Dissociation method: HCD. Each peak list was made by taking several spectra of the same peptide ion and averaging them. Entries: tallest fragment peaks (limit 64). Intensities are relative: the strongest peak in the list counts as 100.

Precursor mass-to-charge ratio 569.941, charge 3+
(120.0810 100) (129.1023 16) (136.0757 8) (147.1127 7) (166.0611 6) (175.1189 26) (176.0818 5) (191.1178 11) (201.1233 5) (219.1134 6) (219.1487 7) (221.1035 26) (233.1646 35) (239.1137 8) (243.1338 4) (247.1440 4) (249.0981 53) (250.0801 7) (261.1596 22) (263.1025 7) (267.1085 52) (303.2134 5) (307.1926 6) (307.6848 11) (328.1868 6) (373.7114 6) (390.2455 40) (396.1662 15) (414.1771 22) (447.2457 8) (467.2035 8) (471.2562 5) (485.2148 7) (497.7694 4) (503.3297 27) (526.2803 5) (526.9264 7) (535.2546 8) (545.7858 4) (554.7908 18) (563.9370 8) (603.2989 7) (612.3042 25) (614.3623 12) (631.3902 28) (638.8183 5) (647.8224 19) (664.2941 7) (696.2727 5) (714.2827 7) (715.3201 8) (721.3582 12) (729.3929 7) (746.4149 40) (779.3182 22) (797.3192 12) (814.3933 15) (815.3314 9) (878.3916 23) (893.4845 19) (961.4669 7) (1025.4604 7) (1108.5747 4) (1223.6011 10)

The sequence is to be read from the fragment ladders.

Taking the precursor at m/z 569.941 with its charge of 3+, we get a neutral mass of 1706.801 Da.

y ladder from the C-terminus, baseline water + proton = 19.018:
y1 175.1189: +156.1011 = R
y2 303.2134: +128.0945 = K
y3 390.2455: +87.0321 = S
y4 503.3297: +113.0842 = L/I
y5 631.3902: +128.0605 = Q
y6 746.4149: +115.0247 = D
y7 893.4845: +147.0696 = F
y? 1108.5747: +215.0902 = possibly N + T, or Q + S
y? 1223.6011: +115.0264 = perhaps D
Delta (MH+ - last y): 484.21 = unidentified residues

b ladder, starting at 1.007 for a proton, read from the N-terminus:
b2 267.1085: +266.1012 = possibly E + H
b3 414.1771: +147.0686 = F
b4 485.2148: +71.0377 = A
b? 714.2827: +229.0679 = possibly D + N
b? 815.3314: +101.0487 = T

From b 714.2827, y 1108.5747 and the neutral mass: 114.04 = perhaps N, or G + G

Reading, N- to C-terminus: <266.1012>FA<115.0264><114.04>TFDQLSKR (unresolved stretches are given as masses). L stands for leucine or isoleucine, which have the same mass.

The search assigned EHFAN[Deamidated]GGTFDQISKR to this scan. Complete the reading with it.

Gap 266.1012 -> EH (266.102)
Gap 115.0264 -> N[Deamidated] (115.027)
Gap 114.04 -> GG (114.043)
Total: 1706.801 Da calculated, 1706.801 Da from the precursor.

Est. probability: 0.99
Fragment matches: 175.1189 y1 | 303.2134 y2 | 390.2455 y3 | 503.3297 y4 | 631.3902 y5 | 746.4149 y6 | 373.7114 y6^2 | 893.4845 y7 | 447.2457 y7^2 | 497.7694 y8^2 | 526.2803 y9^2 | 1108.5747 y10 | 554.7908 y10^2 | 1223.6011 y11 | 612.3042 y11^2 | 647.8224 y12^2 | 721.3582 y13^2 | 526.9264 y14^3 | 267.1085 b2 | 414.1771 b3 | 485.2148 b4 | 714.2827 b7 | 815.3314 b8 | 614.3623 y5-17 | 307.1926 y5-18^2 | 307.6848 y5-17^2 | 729.3929 y6-17 | 545.7858 y10-18^2 | 603.2989 y11-18^2 | 638.8183 y12-18^2 | 249.0981 b2-18 | 396.1662 b3-18 | 467.2035 b4-18 | 696.2727 b7-18 | 797.3192 b8-18 | 239.1137 a2 | 563.9370 precursor-18^3 | 191.1178 internal FA-28 | 201.1233 internal IS | 219.1134 internal FA | 263.1025 internal FD | 120.0810 F immonium